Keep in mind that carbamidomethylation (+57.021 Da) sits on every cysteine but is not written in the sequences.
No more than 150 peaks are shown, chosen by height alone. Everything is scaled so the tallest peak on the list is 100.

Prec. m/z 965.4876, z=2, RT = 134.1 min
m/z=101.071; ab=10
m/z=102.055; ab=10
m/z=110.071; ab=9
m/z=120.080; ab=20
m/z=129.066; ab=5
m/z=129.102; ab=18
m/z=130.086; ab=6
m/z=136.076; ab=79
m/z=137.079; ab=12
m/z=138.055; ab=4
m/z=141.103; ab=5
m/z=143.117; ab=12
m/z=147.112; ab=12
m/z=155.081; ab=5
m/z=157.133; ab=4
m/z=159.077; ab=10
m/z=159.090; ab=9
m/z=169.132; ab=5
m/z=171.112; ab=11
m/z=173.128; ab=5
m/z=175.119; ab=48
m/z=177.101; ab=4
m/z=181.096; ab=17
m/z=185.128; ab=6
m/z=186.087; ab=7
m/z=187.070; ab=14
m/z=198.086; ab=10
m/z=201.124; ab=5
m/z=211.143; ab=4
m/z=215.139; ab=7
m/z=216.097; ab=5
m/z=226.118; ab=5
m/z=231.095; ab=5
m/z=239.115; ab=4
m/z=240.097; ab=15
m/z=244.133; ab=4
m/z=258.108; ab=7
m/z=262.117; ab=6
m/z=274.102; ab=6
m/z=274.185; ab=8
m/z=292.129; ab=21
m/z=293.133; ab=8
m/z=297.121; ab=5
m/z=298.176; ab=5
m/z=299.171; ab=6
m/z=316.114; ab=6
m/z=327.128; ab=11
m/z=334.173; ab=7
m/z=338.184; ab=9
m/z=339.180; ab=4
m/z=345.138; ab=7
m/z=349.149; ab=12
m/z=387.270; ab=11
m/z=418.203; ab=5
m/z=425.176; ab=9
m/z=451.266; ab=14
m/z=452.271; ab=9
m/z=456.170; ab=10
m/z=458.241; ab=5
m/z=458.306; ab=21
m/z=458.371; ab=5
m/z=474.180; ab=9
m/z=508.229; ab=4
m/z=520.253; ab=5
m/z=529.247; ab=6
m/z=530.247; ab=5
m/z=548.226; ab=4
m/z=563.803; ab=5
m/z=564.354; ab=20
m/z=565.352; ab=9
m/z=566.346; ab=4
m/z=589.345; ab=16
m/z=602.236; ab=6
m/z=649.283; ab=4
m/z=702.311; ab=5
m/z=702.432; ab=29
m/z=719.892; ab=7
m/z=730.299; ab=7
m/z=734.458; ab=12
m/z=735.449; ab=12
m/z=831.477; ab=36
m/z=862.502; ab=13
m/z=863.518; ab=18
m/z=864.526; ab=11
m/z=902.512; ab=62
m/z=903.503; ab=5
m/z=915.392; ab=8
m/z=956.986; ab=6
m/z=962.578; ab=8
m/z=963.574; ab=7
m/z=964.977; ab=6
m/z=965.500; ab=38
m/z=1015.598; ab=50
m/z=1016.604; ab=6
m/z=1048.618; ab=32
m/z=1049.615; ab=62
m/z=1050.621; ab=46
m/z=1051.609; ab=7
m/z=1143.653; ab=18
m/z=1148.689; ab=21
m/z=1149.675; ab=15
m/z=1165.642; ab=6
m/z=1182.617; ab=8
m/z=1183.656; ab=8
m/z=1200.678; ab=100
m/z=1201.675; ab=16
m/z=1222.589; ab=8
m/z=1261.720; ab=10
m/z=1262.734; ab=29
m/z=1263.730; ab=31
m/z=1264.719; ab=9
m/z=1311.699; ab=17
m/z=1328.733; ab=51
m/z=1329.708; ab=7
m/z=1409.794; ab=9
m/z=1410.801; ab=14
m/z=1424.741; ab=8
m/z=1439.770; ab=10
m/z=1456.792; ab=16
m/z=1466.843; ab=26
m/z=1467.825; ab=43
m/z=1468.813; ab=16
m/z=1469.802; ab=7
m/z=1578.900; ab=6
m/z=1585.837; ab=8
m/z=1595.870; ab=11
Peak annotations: 101.071 [immonium Q]; 102.055 [immonium E]; 157.133 [internal-LA-CO]; 159.077 [b2]; 175.119 [y1]; 185.128 [internal-LA]; 186.087 [internal-QG]; 187.070 [internal-GE]; 198.086 [b3-H2O]; 216.097 [b3]; 240.097 [internal-EQ-H2O]; 258.108 [internal-EQ]; 274.102 [internal-SGE]; 274.185 [y2]; 299.171 [internal-GQL]; 316.114 [internal-GEE]; 327.128 [b4-H2O]; 345.138 [b4]; 387.270 [y3]; 456.170 [b5-H2O]; 458.306 [y4]; 474.180 [b5]; 589.345 [y5]; 602.236 [b6]; 702.432 [y6]; 719.892 [y13-H2O++]; 730.299 [b7]; 831.477 [y7]; 902.512 [y8]; 915.392 [b9]; 956.986 [precursor-NH3++]; 1015.598 [y9]; 1016.604 [y9 iso1]; 1143.653 [y10]; 1183.656 [y11-NH3]; 1200.678 [y11]; 1201.675 [y11 iso1]; 1311.699 [y12-NH3]; 1328.733 [y12]; 1439.770 [y13-NH3]; 1456.792 [y13]; 1585.837 [y14]
Assignment: ASGEEQQGQLAELMALVR, very high
Modifications: none
Calculated monoisotopic mass: 1928.9626 Da
Explained intensity: 41%
Bonds covered: 16 of 17
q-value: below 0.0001
Precursor neutral mass: 1928.961 Da
Order taken from the database: A1-S2
Probable co-eluting peptide: GLYQGFNVSVQGIIIYR (2+, m/z 964.03): 171.112 [b2]; 334.173 [b3]; 338.184 [y2]; 451.266 [y3]; 564.354 [y4]; 734.458 [y6]; 1048.618 [y9]; 1261.720 [y11]

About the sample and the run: The specimen is from Mus musculus. Sample conditions: genotype: wild type; material: spleen; extract: integral membrane fraction (carbonate-extracted); time: adult. The digest was prepared with trypsin.